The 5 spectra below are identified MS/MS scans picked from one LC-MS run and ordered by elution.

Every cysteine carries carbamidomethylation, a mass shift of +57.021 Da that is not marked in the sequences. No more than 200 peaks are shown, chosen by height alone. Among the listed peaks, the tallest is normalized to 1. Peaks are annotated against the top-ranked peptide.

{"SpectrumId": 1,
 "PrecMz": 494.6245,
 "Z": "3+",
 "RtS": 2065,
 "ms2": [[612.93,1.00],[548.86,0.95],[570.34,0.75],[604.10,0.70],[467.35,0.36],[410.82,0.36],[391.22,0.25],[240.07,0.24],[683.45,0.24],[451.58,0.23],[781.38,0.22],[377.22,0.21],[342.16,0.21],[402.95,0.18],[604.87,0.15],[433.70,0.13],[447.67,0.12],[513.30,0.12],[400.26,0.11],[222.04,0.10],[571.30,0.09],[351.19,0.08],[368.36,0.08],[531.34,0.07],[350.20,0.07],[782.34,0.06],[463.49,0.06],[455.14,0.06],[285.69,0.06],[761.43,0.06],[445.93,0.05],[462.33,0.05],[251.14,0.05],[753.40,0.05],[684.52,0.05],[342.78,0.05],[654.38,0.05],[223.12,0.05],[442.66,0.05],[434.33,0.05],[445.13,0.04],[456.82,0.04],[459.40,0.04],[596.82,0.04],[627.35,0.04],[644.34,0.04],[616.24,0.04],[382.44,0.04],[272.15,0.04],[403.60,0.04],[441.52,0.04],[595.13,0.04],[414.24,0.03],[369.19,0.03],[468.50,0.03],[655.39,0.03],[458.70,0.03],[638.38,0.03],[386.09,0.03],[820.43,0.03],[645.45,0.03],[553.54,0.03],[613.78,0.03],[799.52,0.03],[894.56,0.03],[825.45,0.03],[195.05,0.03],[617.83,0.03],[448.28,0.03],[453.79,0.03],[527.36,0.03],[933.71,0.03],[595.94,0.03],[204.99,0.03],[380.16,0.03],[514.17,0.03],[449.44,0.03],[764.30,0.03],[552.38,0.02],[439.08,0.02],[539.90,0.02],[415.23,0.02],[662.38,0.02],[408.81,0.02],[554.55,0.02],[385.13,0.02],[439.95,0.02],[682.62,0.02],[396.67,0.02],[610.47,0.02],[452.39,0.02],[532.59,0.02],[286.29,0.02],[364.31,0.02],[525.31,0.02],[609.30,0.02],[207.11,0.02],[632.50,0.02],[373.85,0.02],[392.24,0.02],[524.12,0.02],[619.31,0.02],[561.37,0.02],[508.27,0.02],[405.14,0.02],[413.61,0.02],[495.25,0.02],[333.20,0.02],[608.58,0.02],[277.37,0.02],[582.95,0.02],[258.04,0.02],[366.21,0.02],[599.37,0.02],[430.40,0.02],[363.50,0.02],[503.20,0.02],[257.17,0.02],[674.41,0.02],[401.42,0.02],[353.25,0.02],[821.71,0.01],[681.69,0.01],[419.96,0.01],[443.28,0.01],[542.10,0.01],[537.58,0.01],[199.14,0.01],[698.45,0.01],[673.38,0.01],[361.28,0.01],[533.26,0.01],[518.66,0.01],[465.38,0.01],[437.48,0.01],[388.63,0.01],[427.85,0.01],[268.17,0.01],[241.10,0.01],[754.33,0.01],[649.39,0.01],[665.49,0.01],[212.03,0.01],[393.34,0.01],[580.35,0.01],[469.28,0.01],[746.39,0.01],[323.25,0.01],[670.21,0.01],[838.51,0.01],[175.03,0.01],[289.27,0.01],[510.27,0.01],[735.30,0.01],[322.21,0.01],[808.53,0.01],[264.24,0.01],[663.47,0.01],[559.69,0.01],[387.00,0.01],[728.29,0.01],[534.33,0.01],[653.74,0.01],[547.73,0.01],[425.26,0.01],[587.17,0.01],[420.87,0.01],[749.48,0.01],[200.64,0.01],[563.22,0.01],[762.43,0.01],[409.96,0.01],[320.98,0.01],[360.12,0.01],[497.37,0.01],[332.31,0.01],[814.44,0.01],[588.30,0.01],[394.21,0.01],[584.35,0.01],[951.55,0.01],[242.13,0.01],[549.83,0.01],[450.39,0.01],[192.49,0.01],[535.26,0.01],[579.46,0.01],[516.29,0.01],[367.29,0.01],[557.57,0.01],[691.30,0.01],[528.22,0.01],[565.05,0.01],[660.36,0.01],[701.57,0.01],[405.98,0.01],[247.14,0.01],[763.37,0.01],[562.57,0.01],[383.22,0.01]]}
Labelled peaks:
y2 272.15
y3 400.26
y4 513.30
y5 570.34
y6 683.45
y6^2 342.16
y7 820.43
y7^2 410.82
y8^2 467.35
y9^2 548.86
y10^2 612.93
y11^3 451.58
b3 386.09
b5 662.38
b2-18 240.07
b5-18 644.34
b6-18 781.38
b6-18^2 391.22
b7-18^2 447.67
b3 iso1 387.00
y3 iso1 401.42
y4 iso1 514.17
y5 iso1 571.30
b5 iso1 663.47
y6 iso1 684.52
Putative IDs:
1. EKQYLHIGLKPR (99%)
Elemental formula: C68H112N20O17
Error: +0.2 ppm
Measured neutral mass: 1480.852 Da

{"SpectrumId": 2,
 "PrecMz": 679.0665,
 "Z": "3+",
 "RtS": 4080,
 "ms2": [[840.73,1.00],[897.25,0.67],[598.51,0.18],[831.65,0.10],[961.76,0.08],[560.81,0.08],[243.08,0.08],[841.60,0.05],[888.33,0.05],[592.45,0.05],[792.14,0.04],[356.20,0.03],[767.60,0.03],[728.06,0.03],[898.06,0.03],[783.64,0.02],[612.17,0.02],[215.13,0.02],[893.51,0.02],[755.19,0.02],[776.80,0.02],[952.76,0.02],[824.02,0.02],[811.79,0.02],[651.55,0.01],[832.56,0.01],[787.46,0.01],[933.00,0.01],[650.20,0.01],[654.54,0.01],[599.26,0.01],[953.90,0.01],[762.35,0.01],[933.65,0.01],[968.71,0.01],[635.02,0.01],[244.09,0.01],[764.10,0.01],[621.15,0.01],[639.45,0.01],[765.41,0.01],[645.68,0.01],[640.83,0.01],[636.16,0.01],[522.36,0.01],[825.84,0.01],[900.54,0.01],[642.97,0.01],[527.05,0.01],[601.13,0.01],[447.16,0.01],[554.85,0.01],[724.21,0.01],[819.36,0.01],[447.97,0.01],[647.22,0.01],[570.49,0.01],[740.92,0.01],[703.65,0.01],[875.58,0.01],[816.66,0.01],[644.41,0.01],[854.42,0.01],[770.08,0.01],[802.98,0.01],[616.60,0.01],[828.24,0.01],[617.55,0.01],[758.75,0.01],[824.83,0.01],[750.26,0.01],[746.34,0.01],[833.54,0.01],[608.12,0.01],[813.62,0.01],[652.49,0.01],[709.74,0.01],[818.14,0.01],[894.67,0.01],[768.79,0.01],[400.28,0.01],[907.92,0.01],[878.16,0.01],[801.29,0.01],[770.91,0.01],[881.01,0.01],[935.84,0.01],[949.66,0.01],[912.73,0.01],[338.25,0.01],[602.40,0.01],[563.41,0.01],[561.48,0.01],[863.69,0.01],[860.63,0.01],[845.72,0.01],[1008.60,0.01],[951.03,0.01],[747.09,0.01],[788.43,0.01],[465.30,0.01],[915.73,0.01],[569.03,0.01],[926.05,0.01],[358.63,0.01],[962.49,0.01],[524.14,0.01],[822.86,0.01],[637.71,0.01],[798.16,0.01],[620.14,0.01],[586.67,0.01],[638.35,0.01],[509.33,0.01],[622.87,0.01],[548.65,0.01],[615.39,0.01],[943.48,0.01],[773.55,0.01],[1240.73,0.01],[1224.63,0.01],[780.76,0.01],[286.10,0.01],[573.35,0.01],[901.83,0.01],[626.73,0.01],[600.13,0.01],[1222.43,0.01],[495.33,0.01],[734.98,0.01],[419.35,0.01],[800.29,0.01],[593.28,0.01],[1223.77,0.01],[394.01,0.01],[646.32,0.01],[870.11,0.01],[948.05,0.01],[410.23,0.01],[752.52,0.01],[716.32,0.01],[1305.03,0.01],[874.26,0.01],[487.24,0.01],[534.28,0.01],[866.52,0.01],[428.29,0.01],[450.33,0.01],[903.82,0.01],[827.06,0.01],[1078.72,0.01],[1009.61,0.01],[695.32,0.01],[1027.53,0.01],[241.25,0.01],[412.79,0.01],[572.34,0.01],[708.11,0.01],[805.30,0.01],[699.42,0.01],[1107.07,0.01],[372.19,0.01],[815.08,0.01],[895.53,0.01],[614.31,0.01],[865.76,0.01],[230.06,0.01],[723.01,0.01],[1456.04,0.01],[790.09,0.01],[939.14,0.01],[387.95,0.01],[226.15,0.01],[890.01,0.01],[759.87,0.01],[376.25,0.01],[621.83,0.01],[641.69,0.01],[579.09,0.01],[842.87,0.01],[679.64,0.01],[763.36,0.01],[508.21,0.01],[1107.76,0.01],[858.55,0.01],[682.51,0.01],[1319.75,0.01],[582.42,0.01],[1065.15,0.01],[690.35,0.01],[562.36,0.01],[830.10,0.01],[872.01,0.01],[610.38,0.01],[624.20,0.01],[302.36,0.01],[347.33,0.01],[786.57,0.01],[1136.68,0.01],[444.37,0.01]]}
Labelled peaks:
y7 893.51
y12^2 728.06
y13^2 792.14
y14^2 840.73
y14^3 560.81
y15^2 897.25
y15^3 598.51
y16^2 961.76
b2 243.08
b3 356.20
y14-18^2 831.65
a2 215.13
y7 iso1 894.67
Putative IDs:
1. IELPQFSIVDYKLITKK (90%)
Elemental formula: C97H159N21O26
Error: +0.6 ppm
Measured neutral mass: 2034.178 Da

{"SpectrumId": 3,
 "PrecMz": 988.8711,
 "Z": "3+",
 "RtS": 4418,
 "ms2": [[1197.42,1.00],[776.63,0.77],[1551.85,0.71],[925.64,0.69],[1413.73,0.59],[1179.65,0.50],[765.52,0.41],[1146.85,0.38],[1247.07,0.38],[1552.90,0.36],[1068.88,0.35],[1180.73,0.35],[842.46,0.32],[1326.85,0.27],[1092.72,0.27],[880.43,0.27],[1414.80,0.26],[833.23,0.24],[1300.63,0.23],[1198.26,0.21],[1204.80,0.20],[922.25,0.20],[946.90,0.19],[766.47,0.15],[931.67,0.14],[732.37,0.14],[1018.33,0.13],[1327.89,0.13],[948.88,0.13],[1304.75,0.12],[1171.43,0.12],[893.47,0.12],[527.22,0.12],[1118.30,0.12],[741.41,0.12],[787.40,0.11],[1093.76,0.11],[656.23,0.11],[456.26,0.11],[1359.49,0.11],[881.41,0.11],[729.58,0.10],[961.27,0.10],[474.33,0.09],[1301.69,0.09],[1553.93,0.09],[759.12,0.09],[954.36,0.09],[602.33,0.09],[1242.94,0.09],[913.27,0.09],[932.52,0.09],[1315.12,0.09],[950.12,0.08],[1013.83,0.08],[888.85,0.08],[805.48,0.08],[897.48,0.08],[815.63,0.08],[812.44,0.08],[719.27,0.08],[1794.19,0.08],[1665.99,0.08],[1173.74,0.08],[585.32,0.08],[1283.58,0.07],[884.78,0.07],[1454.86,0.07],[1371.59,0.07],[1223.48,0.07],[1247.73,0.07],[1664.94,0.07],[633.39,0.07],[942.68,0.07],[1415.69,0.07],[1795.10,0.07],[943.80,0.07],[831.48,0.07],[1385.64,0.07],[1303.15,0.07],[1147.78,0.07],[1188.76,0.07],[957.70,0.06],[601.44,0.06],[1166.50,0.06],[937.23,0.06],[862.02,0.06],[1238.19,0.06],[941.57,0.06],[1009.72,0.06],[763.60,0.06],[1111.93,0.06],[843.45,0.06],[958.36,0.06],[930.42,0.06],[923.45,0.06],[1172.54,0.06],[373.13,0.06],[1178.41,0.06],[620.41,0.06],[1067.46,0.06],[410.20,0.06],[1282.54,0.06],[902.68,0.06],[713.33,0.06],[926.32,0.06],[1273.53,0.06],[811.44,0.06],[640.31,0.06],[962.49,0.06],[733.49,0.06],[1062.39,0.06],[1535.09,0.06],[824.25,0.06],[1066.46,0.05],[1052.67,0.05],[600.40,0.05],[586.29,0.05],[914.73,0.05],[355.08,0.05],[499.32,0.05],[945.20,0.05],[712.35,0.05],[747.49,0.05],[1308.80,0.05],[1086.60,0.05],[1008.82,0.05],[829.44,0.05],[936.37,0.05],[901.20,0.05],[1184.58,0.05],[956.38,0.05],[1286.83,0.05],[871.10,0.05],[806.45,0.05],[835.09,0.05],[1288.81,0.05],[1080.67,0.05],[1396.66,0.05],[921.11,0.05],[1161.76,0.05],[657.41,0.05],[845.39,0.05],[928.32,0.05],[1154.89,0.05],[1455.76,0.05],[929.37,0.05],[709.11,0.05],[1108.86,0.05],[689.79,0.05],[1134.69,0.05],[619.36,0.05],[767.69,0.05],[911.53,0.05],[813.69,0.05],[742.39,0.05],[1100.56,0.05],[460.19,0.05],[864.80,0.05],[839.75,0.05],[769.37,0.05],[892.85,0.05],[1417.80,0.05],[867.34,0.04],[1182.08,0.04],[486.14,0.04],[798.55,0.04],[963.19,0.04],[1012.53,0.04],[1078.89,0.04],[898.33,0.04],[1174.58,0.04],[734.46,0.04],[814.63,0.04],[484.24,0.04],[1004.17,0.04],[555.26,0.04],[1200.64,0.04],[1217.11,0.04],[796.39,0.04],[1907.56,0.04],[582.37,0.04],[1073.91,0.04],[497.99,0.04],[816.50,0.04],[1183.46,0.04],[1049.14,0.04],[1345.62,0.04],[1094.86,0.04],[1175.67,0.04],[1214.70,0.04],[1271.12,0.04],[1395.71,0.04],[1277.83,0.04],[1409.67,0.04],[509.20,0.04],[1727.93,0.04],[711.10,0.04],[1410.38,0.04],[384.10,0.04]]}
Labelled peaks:
y4 474.33
y5 602.33
y6 765.52
y7 880.43
y9 1092.72
y10 1179.65
y11 1326.85
y12 1454.86
y13 1551.85
y13^2 776.63
y14 1664.94
y14^2 833.23
y15^2 897.48
y16^2 954.36
y17^2 1018.33
y18^2 1068.88
y19^2 1118.30
y20^2 1146.85
y21^2 1197.42
y22^2 1247.07
y25^3 931.67
b9 829.44
b10 930.42
b13 1300.63
b14 1413.73
b25^2 1359.49
y11-18 1308.80
b4-18 384.10
b7-17 656.23
b9-17 812.44
y4-18 or b5-17 456.26
b17^2 or y24^3 893.47
b7-17 iso1 657.41
y6 iso1 766.47
y7 iso1 881.41
y9 iso1 1093.76
y10 iso1 1180.73
b13 iso1 1301.69
y11 iso1 1327.89
b14 iso1 1414.80
y12 iso1 1455.76
y13 iso1 1552.90
y14 iso1 1665.99
Putative IDs:
1. GDDNAVTGVTKIELPQFSIVDYKLITK (99%)
Elemental formula: C134H218N32O43
Error: +2.0 ppm
Measured neutral mass: 2963.591 Da

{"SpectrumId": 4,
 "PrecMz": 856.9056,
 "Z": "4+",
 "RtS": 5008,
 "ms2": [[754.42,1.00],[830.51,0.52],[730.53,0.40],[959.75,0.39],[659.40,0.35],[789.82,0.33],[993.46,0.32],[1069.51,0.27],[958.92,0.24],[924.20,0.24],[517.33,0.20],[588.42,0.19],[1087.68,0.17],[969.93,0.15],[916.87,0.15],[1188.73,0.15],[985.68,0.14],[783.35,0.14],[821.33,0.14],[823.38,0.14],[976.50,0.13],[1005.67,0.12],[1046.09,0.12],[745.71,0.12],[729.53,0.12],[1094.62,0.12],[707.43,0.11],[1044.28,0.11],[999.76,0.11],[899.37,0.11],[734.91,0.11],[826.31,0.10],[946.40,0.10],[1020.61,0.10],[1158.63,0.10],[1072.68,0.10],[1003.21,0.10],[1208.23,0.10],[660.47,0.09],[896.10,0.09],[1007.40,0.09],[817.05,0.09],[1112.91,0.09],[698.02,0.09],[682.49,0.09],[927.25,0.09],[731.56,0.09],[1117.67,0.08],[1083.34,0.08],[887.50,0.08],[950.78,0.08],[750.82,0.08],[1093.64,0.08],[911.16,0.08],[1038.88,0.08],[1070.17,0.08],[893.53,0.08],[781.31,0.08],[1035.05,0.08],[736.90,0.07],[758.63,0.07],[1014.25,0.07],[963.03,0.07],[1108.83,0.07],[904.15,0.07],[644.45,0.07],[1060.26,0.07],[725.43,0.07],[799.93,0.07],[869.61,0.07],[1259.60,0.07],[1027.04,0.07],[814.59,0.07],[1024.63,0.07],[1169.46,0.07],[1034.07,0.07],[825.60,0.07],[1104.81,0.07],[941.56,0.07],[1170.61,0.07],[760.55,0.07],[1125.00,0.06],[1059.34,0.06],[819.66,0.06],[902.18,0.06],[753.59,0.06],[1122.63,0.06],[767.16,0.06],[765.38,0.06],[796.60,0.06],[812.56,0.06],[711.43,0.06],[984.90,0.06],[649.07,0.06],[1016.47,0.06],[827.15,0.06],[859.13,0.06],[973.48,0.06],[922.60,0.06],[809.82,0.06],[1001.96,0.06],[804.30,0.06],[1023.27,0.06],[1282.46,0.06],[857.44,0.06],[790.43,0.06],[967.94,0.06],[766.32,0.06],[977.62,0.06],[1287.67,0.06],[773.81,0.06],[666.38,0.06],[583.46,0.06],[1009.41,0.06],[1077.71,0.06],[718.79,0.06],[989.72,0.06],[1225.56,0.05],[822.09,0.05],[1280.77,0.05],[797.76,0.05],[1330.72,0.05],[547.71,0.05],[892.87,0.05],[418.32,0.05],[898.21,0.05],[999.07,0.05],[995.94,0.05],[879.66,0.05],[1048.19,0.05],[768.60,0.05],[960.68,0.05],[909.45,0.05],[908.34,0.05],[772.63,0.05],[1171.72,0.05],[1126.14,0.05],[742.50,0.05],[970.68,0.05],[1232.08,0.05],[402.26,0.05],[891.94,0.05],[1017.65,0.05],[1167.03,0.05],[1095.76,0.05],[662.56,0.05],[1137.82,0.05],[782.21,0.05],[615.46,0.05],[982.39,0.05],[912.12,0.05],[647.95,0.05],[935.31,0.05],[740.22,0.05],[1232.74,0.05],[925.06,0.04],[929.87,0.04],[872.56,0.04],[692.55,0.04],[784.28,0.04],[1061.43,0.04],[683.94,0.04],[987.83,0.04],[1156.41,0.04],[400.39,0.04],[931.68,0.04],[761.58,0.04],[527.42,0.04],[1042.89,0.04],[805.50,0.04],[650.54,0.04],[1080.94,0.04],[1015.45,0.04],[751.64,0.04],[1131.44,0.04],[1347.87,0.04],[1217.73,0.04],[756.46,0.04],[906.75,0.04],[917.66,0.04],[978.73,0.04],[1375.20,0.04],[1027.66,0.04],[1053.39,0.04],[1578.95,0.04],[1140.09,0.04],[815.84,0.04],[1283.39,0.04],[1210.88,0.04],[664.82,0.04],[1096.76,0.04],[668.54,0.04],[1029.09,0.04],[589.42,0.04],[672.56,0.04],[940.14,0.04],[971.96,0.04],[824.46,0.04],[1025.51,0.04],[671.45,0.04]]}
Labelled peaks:
y4 418.32
y5 517.33
y6 588.42
y7 659.40
y8 730.53
y11 1087.68
y12 1158.63
y13 1287.67
y18^2 924.20
y19^2 959.75
b7 783.35
b9 993.46
b10 1094.62
b13^2 698.02
b14^2 754.42
b15^2 789.82
b18^2 969.93
b9-17 976.50
b20^2 or y11-18 1069.51
y6 iso1 589.42
y7 iso1 660.47
y8 iso1 731.56
b7 iso1 784.28
b9-17 iso1 977.62
b10 iso1 1095.76
Putative IDs:
1. NPAPCQDPITGENLASCLQAEAEDIAAAVEAAK (99%)
Elemental formula: C142H230N40O54S2
Error: +0.3 ppm
Measured neutral mass: 3423.593 Da

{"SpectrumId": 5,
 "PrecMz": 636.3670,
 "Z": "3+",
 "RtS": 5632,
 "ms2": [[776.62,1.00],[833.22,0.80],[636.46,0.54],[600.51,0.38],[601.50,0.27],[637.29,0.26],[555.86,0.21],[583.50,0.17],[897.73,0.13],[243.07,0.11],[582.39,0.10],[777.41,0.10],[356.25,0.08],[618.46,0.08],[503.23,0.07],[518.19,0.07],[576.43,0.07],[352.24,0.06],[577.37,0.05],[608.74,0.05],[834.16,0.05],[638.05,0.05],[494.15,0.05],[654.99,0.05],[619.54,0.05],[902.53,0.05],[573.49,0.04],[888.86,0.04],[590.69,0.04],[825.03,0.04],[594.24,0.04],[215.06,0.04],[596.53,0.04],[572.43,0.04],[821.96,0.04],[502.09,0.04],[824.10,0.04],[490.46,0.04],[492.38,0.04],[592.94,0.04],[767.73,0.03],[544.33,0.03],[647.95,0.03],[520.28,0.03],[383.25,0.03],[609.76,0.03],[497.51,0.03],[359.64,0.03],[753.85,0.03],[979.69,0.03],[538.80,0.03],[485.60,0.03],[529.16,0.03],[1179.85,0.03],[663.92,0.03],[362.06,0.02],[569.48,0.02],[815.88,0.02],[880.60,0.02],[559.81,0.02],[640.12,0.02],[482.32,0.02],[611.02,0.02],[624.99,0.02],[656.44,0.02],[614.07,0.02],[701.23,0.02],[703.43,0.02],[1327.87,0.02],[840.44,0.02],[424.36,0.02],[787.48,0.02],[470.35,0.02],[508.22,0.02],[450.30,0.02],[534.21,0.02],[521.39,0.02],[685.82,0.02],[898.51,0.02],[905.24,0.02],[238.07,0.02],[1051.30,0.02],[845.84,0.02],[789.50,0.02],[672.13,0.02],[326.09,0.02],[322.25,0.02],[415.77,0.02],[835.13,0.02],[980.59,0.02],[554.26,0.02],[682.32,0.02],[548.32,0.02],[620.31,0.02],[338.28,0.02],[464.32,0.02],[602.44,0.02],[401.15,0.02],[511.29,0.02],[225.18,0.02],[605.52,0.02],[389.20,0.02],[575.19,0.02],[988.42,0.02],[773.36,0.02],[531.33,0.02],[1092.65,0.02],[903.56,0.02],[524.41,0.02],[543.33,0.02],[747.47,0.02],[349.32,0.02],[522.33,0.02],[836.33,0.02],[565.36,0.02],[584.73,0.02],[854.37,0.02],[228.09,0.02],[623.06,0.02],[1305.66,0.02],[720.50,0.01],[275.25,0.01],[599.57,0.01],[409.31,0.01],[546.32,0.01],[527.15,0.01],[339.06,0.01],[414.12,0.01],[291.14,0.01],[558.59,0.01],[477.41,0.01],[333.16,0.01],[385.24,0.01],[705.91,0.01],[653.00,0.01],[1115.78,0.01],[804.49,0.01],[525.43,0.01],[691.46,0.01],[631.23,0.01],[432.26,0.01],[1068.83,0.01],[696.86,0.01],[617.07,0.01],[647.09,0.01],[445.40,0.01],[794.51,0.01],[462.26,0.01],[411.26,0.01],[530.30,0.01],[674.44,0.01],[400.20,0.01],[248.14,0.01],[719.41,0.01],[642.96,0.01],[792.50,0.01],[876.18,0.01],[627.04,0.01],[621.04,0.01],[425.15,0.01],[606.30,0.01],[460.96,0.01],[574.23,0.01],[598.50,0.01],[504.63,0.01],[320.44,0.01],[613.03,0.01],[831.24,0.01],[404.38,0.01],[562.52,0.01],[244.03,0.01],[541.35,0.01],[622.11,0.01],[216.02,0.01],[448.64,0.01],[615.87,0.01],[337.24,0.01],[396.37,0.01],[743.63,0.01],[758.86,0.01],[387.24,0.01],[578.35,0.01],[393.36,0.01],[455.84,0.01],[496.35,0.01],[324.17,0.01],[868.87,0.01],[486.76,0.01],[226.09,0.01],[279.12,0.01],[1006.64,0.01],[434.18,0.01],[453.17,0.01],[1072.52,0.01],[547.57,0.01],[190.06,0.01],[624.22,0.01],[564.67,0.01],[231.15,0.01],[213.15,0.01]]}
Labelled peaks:
y7 880.60
y8 979.69
y8^2 490.46
y10 1179.85
y11^2 663.92
y13^2 776.62
y14^2 833.22
y14^3 555.86
y15^2 897.73
b2 243.07
b3 356.25
a2 215.06
y8 iso1 980.59
Putative IDs:
1. IELPQFSIVDYKLITK (99%)
Elemental formula: C91H147N19O25
Error: -1.2 ppm
Measured neutral mass: 1906.079 Da

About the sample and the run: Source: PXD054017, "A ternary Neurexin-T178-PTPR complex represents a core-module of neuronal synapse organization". The study covers Mus musculus and Rattus norvegicus. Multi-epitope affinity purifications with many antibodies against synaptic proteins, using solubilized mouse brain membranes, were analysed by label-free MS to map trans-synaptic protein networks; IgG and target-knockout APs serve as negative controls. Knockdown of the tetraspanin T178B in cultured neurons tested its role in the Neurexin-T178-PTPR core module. The sample: material: brain membrane fraction; treatment: affinity purification with anti-GBRA1; method: Orbitrap Elite, CID top10. For digestion, trypsin was used. The fragment scans are low resolution (about ±0.5 m/z).